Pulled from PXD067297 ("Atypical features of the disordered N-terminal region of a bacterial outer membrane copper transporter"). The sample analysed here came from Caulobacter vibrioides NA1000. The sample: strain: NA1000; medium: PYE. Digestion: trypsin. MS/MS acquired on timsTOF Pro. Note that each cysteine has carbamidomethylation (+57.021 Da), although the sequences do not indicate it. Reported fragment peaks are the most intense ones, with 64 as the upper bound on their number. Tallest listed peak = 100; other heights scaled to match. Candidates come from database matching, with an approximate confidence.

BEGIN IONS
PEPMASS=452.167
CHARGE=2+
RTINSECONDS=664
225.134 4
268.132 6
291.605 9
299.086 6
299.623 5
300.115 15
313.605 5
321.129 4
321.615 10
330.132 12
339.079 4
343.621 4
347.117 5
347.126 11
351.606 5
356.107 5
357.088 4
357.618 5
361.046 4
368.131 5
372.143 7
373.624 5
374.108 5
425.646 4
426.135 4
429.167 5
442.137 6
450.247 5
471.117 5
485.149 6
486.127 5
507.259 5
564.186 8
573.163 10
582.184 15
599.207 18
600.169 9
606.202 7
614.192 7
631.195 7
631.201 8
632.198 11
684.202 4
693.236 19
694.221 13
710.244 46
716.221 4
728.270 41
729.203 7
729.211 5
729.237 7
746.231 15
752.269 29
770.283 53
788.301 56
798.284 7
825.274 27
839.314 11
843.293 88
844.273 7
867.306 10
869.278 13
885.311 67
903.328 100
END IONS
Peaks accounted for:
- 450.247: y3 +FQR
- 507.259: y4 +G
- 788.301: y6 +E[Cation:Ca]N
- 729.211: b6
- 770.283: y6-18
- 903.328: prec
Match: DENGFQR with a calcium ion in place of two protons (+37.947 Da); the site is not settled (weak)
Observed mass: 902.319 Da